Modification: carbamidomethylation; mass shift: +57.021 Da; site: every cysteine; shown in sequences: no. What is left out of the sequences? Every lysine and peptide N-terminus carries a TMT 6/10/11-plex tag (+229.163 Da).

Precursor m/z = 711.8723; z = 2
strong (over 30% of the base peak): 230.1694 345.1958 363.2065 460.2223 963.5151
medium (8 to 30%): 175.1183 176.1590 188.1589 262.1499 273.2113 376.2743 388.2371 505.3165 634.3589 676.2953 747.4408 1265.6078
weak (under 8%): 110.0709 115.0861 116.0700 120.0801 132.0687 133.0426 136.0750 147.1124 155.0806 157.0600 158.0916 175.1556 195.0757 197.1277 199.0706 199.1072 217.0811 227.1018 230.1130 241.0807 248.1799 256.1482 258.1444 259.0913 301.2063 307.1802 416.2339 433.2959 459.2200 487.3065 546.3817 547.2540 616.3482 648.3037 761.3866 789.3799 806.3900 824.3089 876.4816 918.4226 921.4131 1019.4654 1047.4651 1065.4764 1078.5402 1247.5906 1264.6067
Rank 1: DN[Deamidated]SELEEK (0.99)
Elemental formula: C54[13C]8H101N11[15N]2O24 | Calculated mass: 1421.7291 Da | Error: +0.6 ppm | Intensity explained: 62% | Protein's organism: Homo sapiens | Residues whose order the peaks leave open: none
Annotated peaks: 199.0706 = internal-SE-H2O, 217.0811 = internal-SE, 230.1694 = intact tag, 241.0807 = internal-EE-H2O, 259.0913 = internal-EE, 345.1958 = b1+, 376.2743 = y1+, 460.2223 = b2+, 487.3065 = y2-H2O+, 505.3165 = y2+, 547.2540 = b3+, 616.3482 = y3-H2O+, 634.3589 = y3+, 648.3037 = a4+, 676.2953 = b4+, 747.4408 = y4+, 761.3866 = a5+, 789.3799 = b5+, 876.4816 = y5+, 918.4226 = b6+, 963.5151 = y6+, 1019.4654 = a7+, 1047.4651 = b7+, 1078.5402 = y7+

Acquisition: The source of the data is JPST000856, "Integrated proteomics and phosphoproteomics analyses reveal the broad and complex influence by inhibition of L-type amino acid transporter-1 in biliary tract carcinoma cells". The sample derives from Homo sapiens. Conditions of this sample: strain: KKU-100; material: biliary tract cancer cells; extract: whole proteome. Peptides were produced with trypsin as the protease. Acquired on Q Exactive.